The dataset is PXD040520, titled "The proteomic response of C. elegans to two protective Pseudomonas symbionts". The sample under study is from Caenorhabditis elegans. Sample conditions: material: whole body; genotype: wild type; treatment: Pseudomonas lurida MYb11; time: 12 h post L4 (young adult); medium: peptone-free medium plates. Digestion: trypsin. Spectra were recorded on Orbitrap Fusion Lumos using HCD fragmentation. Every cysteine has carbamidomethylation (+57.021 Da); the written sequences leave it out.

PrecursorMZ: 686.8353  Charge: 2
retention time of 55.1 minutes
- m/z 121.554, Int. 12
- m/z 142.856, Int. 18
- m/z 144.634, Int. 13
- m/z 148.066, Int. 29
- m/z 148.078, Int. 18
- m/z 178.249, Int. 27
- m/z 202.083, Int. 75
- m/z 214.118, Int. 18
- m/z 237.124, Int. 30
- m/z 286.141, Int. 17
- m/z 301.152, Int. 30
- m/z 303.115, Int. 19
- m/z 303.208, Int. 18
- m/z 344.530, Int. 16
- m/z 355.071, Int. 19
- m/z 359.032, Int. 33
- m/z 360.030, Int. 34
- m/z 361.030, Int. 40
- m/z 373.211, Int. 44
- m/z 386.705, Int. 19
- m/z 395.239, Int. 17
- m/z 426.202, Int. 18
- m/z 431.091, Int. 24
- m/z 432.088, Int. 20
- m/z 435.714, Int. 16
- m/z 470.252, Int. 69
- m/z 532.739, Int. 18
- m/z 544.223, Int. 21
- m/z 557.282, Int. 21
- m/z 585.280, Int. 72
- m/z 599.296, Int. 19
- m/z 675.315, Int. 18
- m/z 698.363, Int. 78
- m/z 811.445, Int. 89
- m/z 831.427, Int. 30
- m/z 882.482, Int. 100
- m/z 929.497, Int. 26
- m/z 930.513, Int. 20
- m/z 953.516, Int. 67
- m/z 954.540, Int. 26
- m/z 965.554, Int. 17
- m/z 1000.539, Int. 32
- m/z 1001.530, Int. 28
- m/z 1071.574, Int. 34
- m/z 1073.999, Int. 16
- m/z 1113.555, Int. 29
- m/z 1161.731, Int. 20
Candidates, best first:
1. TGTCAALIN(deam)GTHR (prob. 99%)
Monoisotopic mass: 1371.6565 Da
Matched intensity: 42%
Backbone bonds with an ion: 7 of 12
Protein: Adenosine kinase (adk-1, Q93934)
Taxon: Caenorhabditis elegans
Fragment annotation:
  882.482 y8
  811.445 y7
  698.363 y6
  585.280 y5
  470.252 y4
  953.516 y9
  1113.555 y10
  544.223 b6-18
  557.282 y10^2+
  599.296 y11-17^2+
  303.115 internal-CAA
  675.315 b7
  286.141 internal-IN(deam)G